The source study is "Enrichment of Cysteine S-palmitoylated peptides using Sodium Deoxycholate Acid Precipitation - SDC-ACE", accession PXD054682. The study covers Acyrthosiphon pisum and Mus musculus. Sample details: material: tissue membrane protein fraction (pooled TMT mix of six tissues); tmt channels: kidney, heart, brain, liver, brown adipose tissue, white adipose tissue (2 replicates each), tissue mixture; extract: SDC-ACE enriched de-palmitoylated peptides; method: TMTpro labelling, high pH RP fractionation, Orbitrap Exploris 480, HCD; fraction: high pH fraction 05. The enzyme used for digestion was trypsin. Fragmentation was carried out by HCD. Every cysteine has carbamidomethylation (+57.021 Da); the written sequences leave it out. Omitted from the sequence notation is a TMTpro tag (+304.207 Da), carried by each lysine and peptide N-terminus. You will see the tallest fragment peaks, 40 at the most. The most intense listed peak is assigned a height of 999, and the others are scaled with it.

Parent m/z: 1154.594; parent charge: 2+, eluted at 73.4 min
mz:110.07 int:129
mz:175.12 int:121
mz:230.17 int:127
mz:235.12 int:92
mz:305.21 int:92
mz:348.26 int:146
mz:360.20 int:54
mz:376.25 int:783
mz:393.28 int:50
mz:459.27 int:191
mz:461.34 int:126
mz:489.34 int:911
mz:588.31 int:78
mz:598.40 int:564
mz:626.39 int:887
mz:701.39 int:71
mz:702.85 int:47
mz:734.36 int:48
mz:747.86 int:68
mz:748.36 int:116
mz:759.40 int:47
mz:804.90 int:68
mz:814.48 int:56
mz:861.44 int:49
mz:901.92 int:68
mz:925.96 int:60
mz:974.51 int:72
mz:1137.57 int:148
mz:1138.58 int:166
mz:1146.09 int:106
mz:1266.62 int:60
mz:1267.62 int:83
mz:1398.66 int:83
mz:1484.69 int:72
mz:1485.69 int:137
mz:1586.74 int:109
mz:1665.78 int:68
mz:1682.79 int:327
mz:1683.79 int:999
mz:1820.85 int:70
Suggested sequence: ALHPTSMEYCIIEVNAR
Conf.: 99%
Modified residues: only the fixed ones; Chemical formula: C94[13C]7H163N25[15N]2O30S2; Monoisotopic mass: 2307.1676 Da; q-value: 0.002; Order not shown by the fragments: P4-T5, S6-M7, N15-A16
Fragment annotation: 110.07 [Imm-H] | 175.12 [y1] | 235.12 [internal HP] | 305.21 [intact tag] | 348.26 [a1] | 360.20 [y3] | 376.25 [b1] | 459.27 [y4] | 461.34 [a2] | 489.34 [b2] | 588.31 [y5] | 598.40 [a3] | 626.39 [b3] | 701.39 [y6] | 747.86 [b10^2] | 748.36 [b10^2 iso1] | 814.48 [y7] | 974.51 [y8] | 1137.57 [y9] | 1138.58 [y9 iso1] | 1146.09 [precursor-NH3^2] | 1266.62 [y10] | 1267.62 [y10 iso1] | 1484.69 [y12] | 1682.79 [y14]